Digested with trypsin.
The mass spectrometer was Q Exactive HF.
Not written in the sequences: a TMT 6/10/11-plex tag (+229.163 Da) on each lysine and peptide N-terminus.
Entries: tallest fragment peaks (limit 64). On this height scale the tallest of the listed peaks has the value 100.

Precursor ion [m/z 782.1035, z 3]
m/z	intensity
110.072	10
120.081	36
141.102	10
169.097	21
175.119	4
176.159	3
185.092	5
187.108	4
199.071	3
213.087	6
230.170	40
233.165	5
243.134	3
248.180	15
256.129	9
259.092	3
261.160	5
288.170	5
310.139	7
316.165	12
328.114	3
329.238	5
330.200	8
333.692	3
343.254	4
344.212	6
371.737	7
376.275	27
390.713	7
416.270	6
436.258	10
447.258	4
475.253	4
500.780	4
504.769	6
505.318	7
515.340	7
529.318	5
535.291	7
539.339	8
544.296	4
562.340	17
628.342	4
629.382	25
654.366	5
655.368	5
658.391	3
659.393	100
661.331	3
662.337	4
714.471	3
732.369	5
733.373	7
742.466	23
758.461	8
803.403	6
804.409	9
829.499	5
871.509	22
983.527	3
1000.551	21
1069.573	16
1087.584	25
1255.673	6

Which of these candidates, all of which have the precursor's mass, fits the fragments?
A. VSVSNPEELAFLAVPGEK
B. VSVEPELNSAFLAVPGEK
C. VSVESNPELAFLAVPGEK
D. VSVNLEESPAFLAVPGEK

VSVNLEESPAFLAVPGEK (D).

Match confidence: 0.99
Fragment matches: imm(F) = 120.081; PA-CO internal = 141.102; PA internal = 169.097; SP internal = 185.092; SV internal = 187.108; tag ion = 230.170; FL-CO internal = 233.165; LE internal = 243.134; SPA internal = 256.129; EE internal = 259.092; FL internal = 261.160; PAF internal = 316.165; b1 = 329.238; y4++ = 330.200; y1 = 376.275; b2 = 416.270; y2 = 505.318; b3 = 515.340; y3 = 562.340; b4 = 629.382; y4 = 659.393; a5 = 714.471; b5 = 742.466; y5 = 758.461; y6 = 829.499; b6 = 871.509; b7-NH3 = 983.527; b7 = 1000.551; b8-H2O = 1069.573; b8 = 1087.584; b10 = 1255.673